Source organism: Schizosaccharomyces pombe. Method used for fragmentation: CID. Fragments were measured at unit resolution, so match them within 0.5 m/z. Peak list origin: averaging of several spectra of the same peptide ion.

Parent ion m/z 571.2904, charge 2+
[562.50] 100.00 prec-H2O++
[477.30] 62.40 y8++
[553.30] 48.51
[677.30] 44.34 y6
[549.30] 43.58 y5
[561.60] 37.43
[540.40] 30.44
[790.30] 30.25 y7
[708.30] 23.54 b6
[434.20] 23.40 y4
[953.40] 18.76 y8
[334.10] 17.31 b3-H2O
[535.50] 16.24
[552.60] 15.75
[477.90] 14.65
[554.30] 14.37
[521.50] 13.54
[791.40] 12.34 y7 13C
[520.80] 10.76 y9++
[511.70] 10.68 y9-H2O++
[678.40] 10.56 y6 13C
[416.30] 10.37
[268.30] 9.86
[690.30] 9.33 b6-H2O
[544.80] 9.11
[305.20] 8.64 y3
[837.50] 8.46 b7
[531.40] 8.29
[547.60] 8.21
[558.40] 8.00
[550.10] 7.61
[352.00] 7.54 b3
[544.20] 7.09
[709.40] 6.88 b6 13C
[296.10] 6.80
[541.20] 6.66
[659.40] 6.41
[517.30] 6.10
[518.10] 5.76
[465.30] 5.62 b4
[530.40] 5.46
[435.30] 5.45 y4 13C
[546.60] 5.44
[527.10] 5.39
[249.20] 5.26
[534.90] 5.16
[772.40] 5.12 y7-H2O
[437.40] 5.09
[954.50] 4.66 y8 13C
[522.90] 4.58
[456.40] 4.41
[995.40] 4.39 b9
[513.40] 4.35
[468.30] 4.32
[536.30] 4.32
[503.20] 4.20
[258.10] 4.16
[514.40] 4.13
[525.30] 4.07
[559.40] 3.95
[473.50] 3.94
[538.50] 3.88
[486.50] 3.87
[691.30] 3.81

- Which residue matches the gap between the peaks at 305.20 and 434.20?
  Gap: 129.00 | Match: glutamate (E) | Residue mass: 129.04

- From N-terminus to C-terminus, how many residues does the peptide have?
  It contains 10 residues.

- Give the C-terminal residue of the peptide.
  That is lysine (K).

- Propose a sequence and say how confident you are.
  TSYIKDESAK, 0.99

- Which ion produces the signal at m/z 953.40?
  Ion y8 is the peak at m/z 953.40: the last 8 residues (YIKDESAK), charge 1+.